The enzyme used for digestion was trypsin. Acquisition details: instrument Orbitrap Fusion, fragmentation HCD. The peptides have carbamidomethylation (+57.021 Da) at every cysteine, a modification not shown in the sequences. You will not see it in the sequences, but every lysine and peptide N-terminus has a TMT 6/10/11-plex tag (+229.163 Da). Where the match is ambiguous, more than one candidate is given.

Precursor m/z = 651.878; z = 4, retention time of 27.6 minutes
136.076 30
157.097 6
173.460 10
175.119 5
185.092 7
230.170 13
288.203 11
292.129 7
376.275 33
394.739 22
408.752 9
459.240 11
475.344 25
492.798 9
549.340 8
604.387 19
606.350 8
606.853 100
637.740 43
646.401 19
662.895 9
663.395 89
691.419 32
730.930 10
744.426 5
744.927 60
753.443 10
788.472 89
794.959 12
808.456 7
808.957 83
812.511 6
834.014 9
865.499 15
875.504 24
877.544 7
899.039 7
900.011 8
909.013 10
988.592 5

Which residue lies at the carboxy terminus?
Lysine, written K.

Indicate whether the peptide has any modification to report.
Negative.

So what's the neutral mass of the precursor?
Using (m/z − 1.00728) × 4, the mass is 2603.483 Da.

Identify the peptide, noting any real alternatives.
GGDKPALDLYQLSPSEVK 0.99

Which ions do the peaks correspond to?
Imm-Y at 136.076; SP-28 internal at 157.097; SP internal at 185.092; cleaved tag at 230.170; YQ internal at 292.129; y1 at 376.275; y5^2 at 394.739; b4^2 at 408.752; b3 at 459.240; y2 at 475.344; b6^2 at 492.798; b7^2 at 549.340; y3 at 604.387; b8^2 at 606.853; b9^2 at 663.395; y4 at 691.419; b10^2 at 744.927; y5 at 788.472; b11^2 at 808.957; b12^2 at 865.499; y6 at 875.504; b13-18^2 at 900.011; b13^2 at 909.013; y7 at 988.592

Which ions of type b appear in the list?
b3, b4, b6, b7, b8, b9, b10, b11, b12 and b13.

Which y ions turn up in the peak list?
y1, y2, y3, y4, y5, y6 and y7.

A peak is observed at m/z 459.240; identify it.
m/z 459.240: b3, the first 3 residues (GGD), charge 1+.